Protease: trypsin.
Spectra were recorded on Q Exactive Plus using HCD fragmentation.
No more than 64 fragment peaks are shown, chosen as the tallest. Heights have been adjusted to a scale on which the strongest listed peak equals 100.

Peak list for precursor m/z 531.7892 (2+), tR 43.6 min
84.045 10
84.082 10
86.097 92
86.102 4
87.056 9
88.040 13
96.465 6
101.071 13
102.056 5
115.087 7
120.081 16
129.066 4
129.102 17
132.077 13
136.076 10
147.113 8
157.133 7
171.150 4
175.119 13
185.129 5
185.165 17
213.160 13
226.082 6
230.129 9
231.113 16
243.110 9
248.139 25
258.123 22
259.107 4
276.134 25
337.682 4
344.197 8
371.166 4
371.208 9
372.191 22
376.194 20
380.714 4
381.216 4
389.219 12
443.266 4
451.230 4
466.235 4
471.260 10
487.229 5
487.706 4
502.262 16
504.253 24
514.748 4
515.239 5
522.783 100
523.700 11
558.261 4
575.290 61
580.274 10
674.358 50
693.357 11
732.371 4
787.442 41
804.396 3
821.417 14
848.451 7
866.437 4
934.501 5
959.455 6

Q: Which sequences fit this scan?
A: {"QFIVAQGGSR": 0.99}

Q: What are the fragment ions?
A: immonium Q-NH3 = 84.05, immonium L/I = 86.10, a(1) = 101.07, immonium F = 120.08, y(1) = 175.12, internal IV-CO = 185.17, internal IV = 213.16, a(2) = 248.14, b(2)-H2O = 258.12, b(2)-NH3 = 259.11, b(2) = 276.13, y(7)^2 = 337.68, b(3)-H2O = 371.21, b(3)-NH3 = 372.19, y(4) = 376.19, b(3) = 389.22, b(4)-NH3 = 471.26, y(5)-NH3 = 487.23, y(5) = 504.25, p-H2O^2 = 522.78, y(6)-NH3 = 558.26, y(6) = 575.29, y(7) = 674.36, y(8) = 787.44
Probably co-isolated: NQQIEFER, charge 2, m/z 532.26; its peaks: b(2) = 243.11, b(3) = 371.17, y(3) = 451.23, y(4) = 580.27, y(5) = 693.36, y(6) = 821.42